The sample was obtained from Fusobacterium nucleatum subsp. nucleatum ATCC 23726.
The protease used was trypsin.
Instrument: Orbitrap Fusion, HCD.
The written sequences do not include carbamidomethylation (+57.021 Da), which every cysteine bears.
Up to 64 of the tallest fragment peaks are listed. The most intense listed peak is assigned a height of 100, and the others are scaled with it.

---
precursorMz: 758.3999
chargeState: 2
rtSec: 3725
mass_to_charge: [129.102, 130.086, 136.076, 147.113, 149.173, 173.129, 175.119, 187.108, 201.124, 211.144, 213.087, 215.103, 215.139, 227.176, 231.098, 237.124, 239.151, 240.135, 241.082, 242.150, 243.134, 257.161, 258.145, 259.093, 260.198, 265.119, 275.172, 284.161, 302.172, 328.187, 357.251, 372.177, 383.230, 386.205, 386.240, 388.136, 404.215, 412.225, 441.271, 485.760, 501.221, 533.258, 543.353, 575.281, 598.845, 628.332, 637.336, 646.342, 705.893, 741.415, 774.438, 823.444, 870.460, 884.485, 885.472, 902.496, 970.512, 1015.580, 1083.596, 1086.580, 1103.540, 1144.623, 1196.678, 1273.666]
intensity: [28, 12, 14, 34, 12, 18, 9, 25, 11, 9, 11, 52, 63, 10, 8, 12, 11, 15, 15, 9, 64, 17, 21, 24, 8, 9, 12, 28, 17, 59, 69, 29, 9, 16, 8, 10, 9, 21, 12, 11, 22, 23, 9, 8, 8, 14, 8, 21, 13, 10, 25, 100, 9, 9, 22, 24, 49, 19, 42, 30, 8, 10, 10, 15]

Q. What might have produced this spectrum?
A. LEEEIQKIEEQK, 99%

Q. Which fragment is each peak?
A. 243.134 = b2, 215.139 = a2, 147.113 = y1, 372.177 = b3, 129.102 = y1-H2O, 774.438 = y6, 902.496 = y7, 533.258 = y4, 885.472 = y7-NH3, 501.221 = b4, 258.145 = y2-NH3, 646.342 = y5, 1015.580 = y8, 257.161 = y2-H2O, 386.205 = y3-H2O, 1273.666 = y10, 628.332 = y5-H2O, 275.172 = y2, 130.086 = y1-NH3, 388.136 = int. EEE, 1144.623 = y9, 870.460 = b7, 404.215 = y3, 884.485 = y7-H2O, 637.336 = y10²⁺

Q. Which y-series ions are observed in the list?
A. y1, y2, y3, y4, y5, y6, y7, y8, y9 and y10.

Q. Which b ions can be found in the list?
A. b2, b3, b4 and b7.